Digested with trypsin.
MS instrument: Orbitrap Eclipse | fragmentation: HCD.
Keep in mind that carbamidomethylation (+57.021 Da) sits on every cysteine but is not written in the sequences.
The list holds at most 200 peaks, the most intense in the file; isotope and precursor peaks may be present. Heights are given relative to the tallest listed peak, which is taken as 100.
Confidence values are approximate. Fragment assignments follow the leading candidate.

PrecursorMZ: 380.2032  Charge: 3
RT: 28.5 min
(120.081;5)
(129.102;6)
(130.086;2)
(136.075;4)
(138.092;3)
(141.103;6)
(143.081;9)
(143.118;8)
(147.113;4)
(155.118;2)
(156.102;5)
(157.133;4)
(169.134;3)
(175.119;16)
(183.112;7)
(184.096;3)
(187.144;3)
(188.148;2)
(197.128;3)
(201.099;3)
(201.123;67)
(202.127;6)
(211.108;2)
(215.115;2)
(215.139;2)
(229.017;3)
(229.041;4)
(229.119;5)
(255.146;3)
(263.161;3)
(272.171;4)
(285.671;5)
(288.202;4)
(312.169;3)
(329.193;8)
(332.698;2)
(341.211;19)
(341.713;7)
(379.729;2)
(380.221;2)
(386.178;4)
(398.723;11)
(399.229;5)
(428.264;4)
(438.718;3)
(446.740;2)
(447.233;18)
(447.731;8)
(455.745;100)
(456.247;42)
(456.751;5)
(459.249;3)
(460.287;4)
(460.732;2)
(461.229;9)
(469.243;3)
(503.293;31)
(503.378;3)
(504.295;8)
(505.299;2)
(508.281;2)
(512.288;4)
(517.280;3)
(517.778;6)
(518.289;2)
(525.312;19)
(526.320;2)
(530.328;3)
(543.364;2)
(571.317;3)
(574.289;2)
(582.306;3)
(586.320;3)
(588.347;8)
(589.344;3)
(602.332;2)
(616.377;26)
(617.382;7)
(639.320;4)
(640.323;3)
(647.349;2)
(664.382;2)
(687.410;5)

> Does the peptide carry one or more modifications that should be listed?
No, there is none to report.

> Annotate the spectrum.
175.119 is y1, 272.171 is y2, 329.193 is y3, 428.264 is y4, 525.312 is y5, 263.161 is y5++, 341.211 is y6++, 398.723 is y7++, 455.745 is y8++, 512.288 is y9++, 229.119 is b2, 255.146 is y2-NH3, 312.169 is y3-NH3, 664.382 is y6-NH3, 332.698 is y6-NH3++, 446.740 is y8-H2O++, 447.233 is y8-NH3++, 211.108 is b2-H2O, 201.123 is a2, 169.134 is PV-CO internal, 197.128 is PV internal, 386.178 is NDR internal, 202.127 is a2 isotope, 341.713 is y6++ isotope, 399.229 is y7++ isotope, 447.731 is y8-NH3++ isotope, 456.247 is y8++ isotope, 456.751 is y8++ 2nd isotope, 526.320 is y5 isotope

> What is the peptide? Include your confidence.
- DLNDRPVGPR | 99%

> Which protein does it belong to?
RNA-binding protein 12B (RBM12B, Q8IXT5), residues 985 to 994.